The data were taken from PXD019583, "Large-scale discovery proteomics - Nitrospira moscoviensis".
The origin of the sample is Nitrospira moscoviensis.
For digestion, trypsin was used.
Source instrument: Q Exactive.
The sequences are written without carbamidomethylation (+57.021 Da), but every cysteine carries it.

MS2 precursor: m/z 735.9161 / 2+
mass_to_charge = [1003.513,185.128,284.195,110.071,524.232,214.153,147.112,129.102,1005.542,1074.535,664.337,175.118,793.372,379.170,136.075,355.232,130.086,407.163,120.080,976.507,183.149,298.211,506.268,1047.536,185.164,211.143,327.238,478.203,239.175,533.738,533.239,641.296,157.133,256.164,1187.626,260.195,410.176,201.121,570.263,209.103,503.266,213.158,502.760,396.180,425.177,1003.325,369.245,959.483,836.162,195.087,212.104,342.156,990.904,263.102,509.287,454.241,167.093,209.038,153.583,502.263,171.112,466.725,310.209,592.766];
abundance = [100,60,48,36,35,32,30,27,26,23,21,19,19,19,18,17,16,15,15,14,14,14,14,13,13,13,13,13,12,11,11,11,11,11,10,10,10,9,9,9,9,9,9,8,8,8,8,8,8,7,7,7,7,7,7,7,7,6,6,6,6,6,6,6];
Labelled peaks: {"175.118": "y1 +R", "506.268": "y4 +PAY", "664.337": "y6 +GT", "793.372": "y7 +E", "1003.513": "y9 +PI", "502.263": "y9^2", "1074.535": "y10 +A", "1187.626": "y11 +I", "185.128": "b2 +LA", "284.195": "b3 +V", "157.133": "a2", "355.232": "AVIA internal", "136.075": "Y immonium"}
Ranking:
* LAVIAPIEGTPAYR, probability 0.99
Modifications: none
Calculated mass: 1469.8242 Da
Matched intensity: 37%
Bond coverage: 8 of 13
Protein match: Carboxy-terminal-processing protease (ctpA, A0A0K2GG72)
Position in protein: 115-128
Stretches of unproven order: L1-A2, P6-I7, G9-T10, P11-Y13